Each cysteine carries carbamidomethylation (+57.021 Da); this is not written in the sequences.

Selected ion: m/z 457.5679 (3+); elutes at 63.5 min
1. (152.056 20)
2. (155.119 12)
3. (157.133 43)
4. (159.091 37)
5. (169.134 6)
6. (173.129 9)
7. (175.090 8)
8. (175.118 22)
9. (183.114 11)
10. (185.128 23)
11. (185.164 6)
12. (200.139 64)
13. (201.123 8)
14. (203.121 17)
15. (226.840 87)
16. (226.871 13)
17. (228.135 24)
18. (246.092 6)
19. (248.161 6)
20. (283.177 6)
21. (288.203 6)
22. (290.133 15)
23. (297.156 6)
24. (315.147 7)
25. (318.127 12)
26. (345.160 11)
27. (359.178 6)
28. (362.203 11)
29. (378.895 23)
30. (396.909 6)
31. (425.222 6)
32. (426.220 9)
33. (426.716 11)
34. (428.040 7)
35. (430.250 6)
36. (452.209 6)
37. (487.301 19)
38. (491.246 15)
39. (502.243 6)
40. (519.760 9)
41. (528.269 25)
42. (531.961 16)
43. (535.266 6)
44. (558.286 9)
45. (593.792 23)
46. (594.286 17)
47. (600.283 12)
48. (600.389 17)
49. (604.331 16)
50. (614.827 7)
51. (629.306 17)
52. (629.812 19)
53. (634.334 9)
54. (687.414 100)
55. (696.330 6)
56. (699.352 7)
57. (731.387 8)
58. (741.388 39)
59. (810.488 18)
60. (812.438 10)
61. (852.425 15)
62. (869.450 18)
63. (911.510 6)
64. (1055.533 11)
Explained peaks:
- a2, 157.133
- immonium W, 159.091
- b2, 185.128
- y2, 248.161
- y3, 362.203
- y7-H2O²⁺, 426.220
- y7-NH3²⁺, 426.716
- y4, 491.246
- b4, 502.243
- y8-NH3²⁺, 519.760
- y8²⁺, 528.269
- y9²⁺, 593.792
- y5, 604.331
- y10²⁺, 629.306
- y10²⁺ iso1, 629.812
- y6, 741.388
- y7-NH3, 852.425
- y7, 869.450
- y8, 1055.533
Putative peptide: LAMWQHLENTK
Reliability: firm, 99%
Lower-ranked matches: none in contention
Modifications: none | Elemental formula: C61H95N17O17S | Theoretical neutral mass: 1369.6813 Da | Precursor error: +0.4 ppm | Backbone bonds with an ion: 9 of 10 | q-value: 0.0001 | Source protein: Exu regulon transcriptional regulator (exuR, P0ACL3) | Protein positions: 212-222 | Species: Escherichia coli | Neutral mass: 1369.682 Da | Residues whose order the peaks leave open: T10-K11

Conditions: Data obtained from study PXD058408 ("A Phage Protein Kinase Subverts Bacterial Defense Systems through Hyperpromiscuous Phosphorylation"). Sample from Escherichia coli. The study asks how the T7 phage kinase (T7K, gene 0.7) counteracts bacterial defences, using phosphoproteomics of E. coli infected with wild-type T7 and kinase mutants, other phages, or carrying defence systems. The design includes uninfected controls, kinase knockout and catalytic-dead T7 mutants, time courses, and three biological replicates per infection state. Sample conditions: material: cells. The enzyme used for digestion was trypsin. The data were collected using HCD fragmentation.